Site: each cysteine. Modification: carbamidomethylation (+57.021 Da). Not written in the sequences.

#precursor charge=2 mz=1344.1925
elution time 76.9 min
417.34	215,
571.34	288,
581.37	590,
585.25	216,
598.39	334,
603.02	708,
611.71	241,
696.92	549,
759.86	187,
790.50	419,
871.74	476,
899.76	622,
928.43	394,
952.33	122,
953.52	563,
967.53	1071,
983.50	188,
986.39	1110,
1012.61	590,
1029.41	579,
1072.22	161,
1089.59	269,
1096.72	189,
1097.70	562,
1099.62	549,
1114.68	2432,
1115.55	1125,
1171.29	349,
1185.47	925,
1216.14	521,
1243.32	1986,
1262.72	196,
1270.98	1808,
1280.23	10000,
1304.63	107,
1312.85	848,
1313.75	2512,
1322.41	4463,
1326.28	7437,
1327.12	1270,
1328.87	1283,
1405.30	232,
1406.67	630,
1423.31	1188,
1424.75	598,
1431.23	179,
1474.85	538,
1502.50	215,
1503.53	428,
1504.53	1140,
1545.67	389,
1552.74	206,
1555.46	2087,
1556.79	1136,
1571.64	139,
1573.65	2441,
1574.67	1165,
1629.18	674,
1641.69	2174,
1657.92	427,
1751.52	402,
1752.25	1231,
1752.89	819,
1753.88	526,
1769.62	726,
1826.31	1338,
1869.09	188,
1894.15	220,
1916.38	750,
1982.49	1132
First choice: VFTTQELVQAFTHAPATLEADRGGK [good]
Chemical formula: C119H187N33O38
Monoisotopic mass: 2686.3715 Da
Explained intensity: 36%
Protein match: Activator of 90 kDa heat shock protein ATPase homolog 1 (AHSA1, O95433)
Organism: Homo sapiens
Residues the ladder does not order: V1-V8, A10-F11, P15-E19, A20-D21, R22-G24
Explained peaks: y4 (417.34), y6-H2O (585.25), y6 (603.02), y9-H2O (928.43), b9-NH3 (1029.41), a10 (1089.59), b10-H2O (1099.62), y11 (1114.68), y11 iso1 (1115.55), y12 (1185.47), b24^2 (1270.98), y13-H2O (1304.63), y13 (1322.41), y14-NH3 (1406.67), y14 (1423.31), b13 (1502.50), a14 (1545.67), y15-H2O (1552.74), b14-H2O (1555.46), b14-NH3 (1556.79), b14 (1573.65), b14 iso1 (1574.67), y16 (1641.69), y17 (1769.62)

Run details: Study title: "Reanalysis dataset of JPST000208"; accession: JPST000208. Taxon: Homo sapiens. Recorded for this sample: material: cultured cells; health: colorectal cancer; mixed cell lines: SW480 (non-metastatic) and SW620 (metastatic). The protein sample was treated with trypsin for digestion. The peptides were measured on LTQ Orbitrap Velos. Fragment m/z values are accurate only to about 0.5.